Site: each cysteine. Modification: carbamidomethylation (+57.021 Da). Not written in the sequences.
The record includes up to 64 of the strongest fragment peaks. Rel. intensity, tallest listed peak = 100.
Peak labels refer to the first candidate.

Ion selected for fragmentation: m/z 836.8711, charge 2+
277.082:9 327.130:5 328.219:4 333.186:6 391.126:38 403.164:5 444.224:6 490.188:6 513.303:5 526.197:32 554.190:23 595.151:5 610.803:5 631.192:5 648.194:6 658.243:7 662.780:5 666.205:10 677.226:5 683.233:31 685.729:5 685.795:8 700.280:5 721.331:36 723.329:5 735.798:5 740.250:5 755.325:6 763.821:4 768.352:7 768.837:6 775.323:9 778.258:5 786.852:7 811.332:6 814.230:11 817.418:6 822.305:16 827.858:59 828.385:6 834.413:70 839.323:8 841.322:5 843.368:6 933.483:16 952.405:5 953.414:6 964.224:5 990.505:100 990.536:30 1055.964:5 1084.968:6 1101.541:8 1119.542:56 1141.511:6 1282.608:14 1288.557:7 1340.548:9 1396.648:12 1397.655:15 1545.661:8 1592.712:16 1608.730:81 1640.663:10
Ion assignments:
* 333.186 = y2 +WK
* 721.331 = y5 +CEV
* 834.413 = y6 +L
* 933.483 = y7 +V
* 990.505 = y8 +G
* 1119.542 = y9 +E
* 1282.608 = y10 +Y
* 1396.648 = y11 +N
* 277.082 = b2 +M(+15.99)E
* 391.126 = b3 +N
* 554.190 = b4 +Y
* 683.233 = b5 +E
* 740.250 = b6 +G
* 839.323 = b7 +V
* 952.405 = b8 +L
* 1340.548 = b11 +CEV
* 1101.541 = y9-H2O
* 327.130 = b3-CH4SO
* 490.188 = b4-CH4SO
* 666.205 = b5-NH3
* 775.323 = b7-CH4SO
* 822.305 = b7-NH3
* 526.197 = a4
* 827.858 = precursor-H2O²⁺
* 403.164 = LCE internal
* 1397.655 = y11 13C
Top hit: M(+15.99)ENYEGVLCEVWK
Confidence in the match: 0.99
Close rivals: -
Modifications: oxidation on M1 | Chemical formula: C73H109N17O24S2 | Error: +0.2 ppm | Bonds covered: 8 of 12 | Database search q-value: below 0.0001 | Residues whose order the peaks leave open: M1-E2, C9-V11, W12-K13

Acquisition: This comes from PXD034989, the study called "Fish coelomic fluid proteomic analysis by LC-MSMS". The protease here was trypsin. Which instrument? timsTOF Pro.